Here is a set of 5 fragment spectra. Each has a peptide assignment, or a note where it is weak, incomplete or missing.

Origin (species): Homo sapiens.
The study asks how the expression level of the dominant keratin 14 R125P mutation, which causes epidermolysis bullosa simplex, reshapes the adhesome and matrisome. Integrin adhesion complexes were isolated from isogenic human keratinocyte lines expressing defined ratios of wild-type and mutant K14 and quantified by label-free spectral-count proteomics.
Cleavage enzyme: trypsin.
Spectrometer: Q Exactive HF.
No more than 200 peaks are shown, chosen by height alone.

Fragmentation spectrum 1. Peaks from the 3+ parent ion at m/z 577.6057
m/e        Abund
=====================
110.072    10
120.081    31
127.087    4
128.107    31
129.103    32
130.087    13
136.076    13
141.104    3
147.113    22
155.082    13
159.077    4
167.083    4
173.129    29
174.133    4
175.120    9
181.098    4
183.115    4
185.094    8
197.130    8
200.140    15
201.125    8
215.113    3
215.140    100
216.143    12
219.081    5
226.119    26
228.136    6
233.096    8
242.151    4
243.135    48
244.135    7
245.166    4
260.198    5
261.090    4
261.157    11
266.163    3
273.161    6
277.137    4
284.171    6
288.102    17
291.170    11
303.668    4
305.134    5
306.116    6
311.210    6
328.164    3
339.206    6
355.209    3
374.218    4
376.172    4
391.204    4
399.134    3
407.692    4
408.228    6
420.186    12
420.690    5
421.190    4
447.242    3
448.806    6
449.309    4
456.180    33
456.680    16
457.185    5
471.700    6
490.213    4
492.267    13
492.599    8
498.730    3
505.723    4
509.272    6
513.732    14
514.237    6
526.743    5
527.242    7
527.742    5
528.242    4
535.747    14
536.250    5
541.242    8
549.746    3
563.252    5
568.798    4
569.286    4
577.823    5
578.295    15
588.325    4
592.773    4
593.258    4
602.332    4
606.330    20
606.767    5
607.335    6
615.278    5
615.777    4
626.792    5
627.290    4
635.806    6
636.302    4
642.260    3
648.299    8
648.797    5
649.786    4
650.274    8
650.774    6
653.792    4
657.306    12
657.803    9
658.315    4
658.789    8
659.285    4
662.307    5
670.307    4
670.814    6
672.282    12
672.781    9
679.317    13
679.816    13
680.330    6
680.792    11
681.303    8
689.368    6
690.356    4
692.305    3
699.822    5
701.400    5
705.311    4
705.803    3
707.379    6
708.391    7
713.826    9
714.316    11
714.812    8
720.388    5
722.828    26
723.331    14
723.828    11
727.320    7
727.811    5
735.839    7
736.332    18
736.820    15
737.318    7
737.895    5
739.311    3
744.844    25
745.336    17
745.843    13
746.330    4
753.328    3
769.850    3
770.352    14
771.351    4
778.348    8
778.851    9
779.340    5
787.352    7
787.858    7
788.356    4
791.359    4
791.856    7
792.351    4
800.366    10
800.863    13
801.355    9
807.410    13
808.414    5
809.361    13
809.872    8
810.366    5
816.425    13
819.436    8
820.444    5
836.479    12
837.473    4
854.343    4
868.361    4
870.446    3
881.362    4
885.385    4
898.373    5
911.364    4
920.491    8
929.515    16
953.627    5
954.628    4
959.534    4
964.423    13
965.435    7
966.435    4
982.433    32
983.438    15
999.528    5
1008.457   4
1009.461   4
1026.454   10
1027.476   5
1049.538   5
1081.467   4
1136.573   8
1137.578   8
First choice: LEMSSLPDLTPTFNK + a calcium ion in place of two protons (+37.947 Da) (site open)
ID confidence: 90%
Observed mass: 1729.795 Da
Peak annotations: 120.08 Imm-F; 129.10 y1-H2O; 130.09 y1-NH3; 147.11 y1; 215.14 a2; 216.14 a2 M+1; 243.14 b2; 244.14 b2 M+1; 261.16 y2; 288.10 internal MSS-H2O; 303.67 y5++; 306.12 internal MSS; 391.20 y3-NH3; 408.23 y3; 509.27 y4; 526.74 y9-H2O++; 527.24 y9-NH3++; 527.74 y9-NH3++ M+1; 528.24 y9-NH3++ M+2; 535.75 y9++; 536.25 y9++ M+1; 588.33 y5-H2O; 606.33 y5; 607.34 y5 M+1; 626.79 y11-H2O++; 627.29 y11-H2O++ M+1; 635.81 y11++; 636.30 y11++ M+1; 670.31 y12-H2O++; 670.81 y12-NH3++; 679.32 y12++; 679.82 y12++ M+1; 689.37 y6-H2O; 690.36 y6-NH3; 707.38 y6; 735.84 y13-H2O++; 736.33 y13-NH3++; 744.84 y13++; 800.37 y14-H2O++; 800.86 y14-NH3++; 809.36 y14++; 911.36 b8

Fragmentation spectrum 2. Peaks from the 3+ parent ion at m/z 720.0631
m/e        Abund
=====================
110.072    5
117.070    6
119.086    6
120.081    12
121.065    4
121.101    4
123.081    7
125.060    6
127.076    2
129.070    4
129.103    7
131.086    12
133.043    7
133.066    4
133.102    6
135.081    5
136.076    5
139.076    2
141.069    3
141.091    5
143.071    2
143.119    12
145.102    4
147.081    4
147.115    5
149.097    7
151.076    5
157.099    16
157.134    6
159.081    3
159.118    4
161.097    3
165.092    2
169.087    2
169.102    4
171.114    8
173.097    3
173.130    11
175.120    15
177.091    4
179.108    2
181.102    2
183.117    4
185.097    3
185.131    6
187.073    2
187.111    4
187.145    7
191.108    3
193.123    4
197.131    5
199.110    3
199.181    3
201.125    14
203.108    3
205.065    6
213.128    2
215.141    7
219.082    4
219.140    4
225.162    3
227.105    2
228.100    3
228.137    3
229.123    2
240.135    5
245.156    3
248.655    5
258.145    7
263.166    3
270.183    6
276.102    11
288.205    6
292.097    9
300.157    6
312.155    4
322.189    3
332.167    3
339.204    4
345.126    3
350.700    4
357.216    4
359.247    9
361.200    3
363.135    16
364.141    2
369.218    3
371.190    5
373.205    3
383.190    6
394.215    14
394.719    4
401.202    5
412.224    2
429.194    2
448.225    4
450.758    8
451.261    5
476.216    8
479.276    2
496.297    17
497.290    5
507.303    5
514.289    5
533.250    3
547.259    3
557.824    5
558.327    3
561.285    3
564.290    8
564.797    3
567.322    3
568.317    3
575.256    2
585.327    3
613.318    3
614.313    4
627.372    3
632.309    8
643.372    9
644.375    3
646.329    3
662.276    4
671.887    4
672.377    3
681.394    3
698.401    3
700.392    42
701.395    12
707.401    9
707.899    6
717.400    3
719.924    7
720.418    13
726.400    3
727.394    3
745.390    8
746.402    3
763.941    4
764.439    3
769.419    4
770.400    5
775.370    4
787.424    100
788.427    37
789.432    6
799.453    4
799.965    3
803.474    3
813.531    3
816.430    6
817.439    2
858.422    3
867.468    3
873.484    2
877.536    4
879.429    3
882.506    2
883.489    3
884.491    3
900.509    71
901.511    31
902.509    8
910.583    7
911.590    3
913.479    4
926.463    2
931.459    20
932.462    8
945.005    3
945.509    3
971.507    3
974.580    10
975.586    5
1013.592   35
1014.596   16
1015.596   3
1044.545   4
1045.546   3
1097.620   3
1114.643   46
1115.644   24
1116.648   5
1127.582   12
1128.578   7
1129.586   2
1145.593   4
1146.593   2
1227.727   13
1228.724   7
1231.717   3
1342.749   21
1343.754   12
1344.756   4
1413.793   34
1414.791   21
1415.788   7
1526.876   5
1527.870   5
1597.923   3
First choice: none found
Observed mass: 2157.167 Da

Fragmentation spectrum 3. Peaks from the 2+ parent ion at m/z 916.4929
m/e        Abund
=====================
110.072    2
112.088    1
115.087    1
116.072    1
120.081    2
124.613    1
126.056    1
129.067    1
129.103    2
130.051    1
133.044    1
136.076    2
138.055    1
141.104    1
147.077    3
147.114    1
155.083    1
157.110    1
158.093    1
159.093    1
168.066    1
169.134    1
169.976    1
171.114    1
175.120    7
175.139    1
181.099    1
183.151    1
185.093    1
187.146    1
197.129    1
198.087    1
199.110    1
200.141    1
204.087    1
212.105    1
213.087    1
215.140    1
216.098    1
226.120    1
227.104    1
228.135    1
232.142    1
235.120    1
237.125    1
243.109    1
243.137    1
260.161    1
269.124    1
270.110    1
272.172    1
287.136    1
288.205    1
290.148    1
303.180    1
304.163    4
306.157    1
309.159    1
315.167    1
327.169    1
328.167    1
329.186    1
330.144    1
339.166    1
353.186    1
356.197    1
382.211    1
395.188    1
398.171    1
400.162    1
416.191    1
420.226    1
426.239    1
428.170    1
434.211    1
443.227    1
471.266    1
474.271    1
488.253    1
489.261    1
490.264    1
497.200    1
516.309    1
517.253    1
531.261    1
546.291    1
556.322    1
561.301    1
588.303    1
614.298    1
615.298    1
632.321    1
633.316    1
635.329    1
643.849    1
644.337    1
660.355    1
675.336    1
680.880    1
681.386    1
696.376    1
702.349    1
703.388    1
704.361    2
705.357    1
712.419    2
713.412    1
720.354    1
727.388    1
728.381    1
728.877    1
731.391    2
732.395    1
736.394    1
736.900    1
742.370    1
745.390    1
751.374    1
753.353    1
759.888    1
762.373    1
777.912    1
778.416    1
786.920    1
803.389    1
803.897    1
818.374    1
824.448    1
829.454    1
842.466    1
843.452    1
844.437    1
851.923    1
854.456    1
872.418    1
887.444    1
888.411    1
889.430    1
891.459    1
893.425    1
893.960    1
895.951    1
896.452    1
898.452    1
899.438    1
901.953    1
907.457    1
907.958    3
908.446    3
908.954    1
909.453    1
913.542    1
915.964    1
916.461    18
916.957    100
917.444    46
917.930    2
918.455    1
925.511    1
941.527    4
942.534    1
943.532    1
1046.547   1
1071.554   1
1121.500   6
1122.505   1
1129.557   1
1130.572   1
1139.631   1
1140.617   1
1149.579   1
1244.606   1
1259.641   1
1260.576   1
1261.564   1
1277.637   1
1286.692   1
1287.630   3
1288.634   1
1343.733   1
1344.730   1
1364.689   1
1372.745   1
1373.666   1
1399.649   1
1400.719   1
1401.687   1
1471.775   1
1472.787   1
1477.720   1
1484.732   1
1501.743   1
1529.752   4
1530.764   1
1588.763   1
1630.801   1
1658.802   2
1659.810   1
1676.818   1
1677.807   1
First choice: VPTQPHAPIPTFGQTIQ
ID confidence: 99%
Precursor error: +4.6 ppm
Observed mass: 1830.971 Da
Termini: one end was not made by the enzyme
Peak annotations: 110.07 Imm-H; 120.08 Imm-F; 129.07 y1-H2O; 130.05 y1-NH3; 147.08 y1; 169.13 a2; 197.13 b2; 243.14 y2-NH3; 260.16 y2; 269.12 internal GQT-H2O; 287.14 internal GQT; 306.16 internal PHA; 309.16 internal PTQ-H2O; 327.17 internal PTQ; 426.24 b4; 471.27 b9++; 489.26 y4; 531.26 internal PTFGQ; 546.29 y5; 632.32 internal PTQPHA; 635.33 b12-NH3++; 643.85 b12++; 660.36 b6; 703.39 a7; 727.39 b14-H2O++; 731.39 b7; 732.40 b7 M+1; 736.39 b14++; 736.90 b14++ M+1; 777.91 b15-H2O++; 778.42 b15-H2O++ M+1; 786.92 b15++; 843.45 b16++; 891.46 y8; 941.53 b9; 942.53 b9 M+1; 943.53 b9 M+2; 1139.63 b11; 1286.69 b12; 1343.73 b13; 1344.73 b13 M+1; 1471.78 b14; 1472.79 b14 M+1

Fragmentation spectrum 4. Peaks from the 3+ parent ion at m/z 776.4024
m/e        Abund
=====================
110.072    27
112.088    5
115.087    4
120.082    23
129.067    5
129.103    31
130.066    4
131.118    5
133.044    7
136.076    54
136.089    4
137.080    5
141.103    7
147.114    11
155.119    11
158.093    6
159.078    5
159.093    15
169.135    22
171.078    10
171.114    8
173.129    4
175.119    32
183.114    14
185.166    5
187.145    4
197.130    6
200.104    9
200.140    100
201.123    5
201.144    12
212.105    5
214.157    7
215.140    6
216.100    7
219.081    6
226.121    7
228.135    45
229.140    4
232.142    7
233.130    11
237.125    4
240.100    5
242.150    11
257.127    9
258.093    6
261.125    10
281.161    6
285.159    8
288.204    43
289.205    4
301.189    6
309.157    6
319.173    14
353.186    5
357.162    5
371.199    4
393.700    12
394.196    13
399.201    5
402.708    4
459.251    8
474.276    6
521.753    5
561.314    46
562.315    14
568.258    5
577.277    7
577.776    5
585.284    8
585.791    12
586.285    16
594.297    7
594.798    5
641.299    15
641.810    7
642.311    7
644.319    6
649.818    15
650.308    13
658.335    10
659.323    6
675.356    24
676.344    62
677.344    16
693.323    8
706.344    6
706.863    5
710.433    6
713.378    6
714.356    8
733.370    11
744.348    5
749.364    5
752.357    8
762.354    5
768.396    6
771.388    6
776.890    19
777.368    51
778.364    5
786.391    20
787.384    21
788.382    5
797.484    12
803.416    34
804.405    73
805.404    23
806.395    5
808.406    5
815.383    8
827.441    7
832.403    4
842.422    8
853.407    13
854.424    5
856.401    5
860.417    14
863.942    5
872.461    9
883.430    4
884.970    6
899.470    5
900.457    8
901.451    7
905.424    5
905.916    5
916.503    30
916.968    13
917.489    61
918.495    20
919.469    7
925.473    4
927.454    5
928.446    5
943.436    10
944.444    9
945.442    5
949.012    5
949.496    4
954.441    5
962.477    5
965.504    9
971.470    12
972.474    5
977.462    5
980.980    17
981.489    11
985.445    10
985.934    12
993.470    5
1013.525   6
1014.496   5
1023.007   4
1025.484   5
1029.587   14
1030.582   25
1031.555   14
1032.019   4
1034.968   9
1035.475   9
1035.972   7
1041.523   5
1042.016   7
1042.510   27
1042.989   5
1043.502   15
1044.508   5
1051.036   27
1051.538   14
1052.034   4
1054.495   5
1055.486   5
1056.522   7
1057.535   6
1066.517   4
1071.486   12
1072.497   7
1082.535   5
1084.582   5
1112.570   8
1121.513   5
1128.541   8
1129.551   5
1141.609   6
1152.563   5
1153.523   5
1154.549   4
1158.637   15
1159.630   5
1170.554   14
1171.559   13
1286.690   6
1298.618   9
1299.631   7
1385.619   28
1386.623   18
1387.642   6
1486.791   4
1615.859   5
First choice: NLGNWKEEAQQLLQNGK(+57.02)SGR
ID confidence: 75%
Observed mass: 2326.185 Da
Peak annotations: 112.09 Imm-R-NH3; 158.09 y1-NH3; 159.09 Imm-W; 175.12 y1; 200.14 a2; 201.14 a2 M+1; 228.14 b2; 229.14 b2 M+1; 232.14 y2; 281.16 y5++; 285.16 b3; 319.17 y3; 393.70 y7-NH3++; 399.20 b4; 521.75 b9++; 561.31 y5; 562.32 y5 M+1; 568.26 b5-NH3; 577.28 b10-NH3++; 577.78 b10-NH3++ M+1; 585.28 b5; 585.79 b10++; 641.30 b11-NH3++; 649.82 b11++; 658.34 y6-NH3; 675.36 y6; 706.34 b12++; 713.38 b6; 786.39 y7-NH3; 803.42 y7; 842.42 b7; 899.47 y8-NH3; 916.50 y8; 954.44 b8-NH3; 971.47 b8; 972.47 b8 M+1; 1013.53 y17-NH3++; 1025.48 b9-NH3; 1029.59 y9; 1041.52 y18-H2O++; 1042.02 y18-NH3++; 1042.51 b9; 1152.56 b10-H2O; 1153.52 b10-NH3; 1170.55 b10; 1171.56 b10 M+1; 1298.62 b11; 1299.63 b11 M+1

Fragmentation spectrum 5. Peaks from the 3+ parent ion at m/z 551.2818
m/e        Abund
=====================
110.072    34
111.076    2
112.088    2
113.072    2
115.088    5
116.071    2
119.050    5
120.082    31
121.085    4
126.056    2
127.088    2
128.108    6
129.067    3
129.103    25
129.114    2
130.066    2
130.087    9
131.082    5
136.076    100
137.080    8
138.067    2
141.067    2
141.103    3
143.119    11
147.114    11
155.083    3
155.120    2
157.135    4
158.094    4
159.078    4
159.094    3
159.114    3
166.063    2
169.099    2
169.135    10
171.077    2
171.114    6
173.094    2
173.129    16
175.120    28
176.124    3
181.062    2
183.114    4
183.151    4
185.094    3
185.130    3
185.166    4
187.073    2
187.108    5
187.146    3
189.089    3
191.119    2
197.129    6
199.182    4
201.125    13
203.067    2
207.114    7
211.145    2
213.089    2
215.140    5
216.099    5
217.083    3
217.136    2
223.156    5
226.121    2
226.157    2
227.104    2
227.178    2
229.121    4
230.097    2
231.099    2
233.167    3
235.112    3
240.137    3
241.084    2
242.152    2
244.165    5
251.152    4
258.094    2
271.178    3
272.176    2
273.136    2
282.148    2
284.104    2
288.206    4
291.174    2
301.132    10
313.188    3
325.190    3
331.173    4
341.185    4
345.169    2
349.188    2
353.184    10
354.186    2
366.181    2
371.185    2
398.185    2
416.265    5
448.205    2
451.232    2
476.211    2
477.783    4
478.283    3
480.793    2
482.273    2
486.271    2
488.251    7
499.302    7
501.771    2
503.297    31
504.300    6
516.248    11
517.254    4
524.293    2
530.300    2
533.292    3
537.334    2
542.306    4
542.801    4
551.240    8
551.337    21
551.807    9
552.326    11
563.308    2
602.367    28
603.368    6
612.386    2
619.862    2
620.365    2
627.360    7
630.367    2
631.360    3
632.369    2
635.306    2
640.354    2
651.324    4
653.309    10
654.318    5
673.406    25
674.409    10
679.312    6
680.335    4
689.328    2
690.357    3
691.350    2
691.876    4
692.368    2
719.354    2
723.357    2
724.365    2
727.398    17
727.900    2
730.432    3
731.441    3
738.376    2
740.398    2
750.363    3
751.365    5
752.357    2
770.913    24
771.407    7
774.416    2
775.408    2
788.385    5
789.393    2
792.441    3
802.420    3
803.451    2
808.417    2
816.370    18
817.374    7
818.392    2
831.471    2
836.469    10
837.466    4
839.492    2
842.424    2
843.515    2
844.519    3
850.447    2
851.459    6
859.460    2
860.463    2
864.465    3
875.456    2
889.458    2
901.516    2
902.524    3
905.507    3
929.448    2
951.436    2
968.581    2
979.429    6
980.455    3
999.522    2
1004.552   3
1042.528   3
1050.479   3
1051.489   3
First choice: YHPPSAYYAVSQLR
ID confidence: 99%
Precursor error: +4.9 ppm
Observed mass: 1650.824 Da
Termini: one end was not made by the enzyme
Peak annotations: 110.07 Imm-H; 111.08 Imm-H M+1; 112.09 Imm-R-NH3; 129.11 Imm-R; 131.08 internal SA-CO; 136.08 Imm-Y; 137.08 Imm-Y M+1; 141.07 internal SA-H2O; 143.12 internal AV-CO; 158.09 y1-NH3; 159.08 internal SA; 159.11 internal VS-CO; 169.10 internal VS-H2O; 171.11 internal AV; 175.12 y1; 176.12 y1 M+1; 185.09 internal PS; 187.11 internal VS; 207.11 internal AY-CO; 216.10 internal SQ; 235.11 internal AY; 242.15 internal QL; 271.18 y2-NH3; 273.14 a2; 282.15 internal PPS; 288.21 y2; 301.13 b2; 353.18 internal PPSA; 354.19 internal PPSA M+1; 398.19 b3; 416.27 y3; 486.27 y4-NH3; 503.30 y4; 504.30 y4 M+1; 516.25 internal PPSAY; 517.25 internal PPSAY M+1; 602.37 y5; 603.37 y5 M+1; 653.31 b6; 654.32 b6 M+1; 673.41 y6; 674.41 y6 M+1; 679.31 internal PPSAYY; 816.37 b7; 817.37 b7 M+1; 836.47 y7; 837.47 y7 M+1; 1050.48 b9; 1051.49 b9 M+1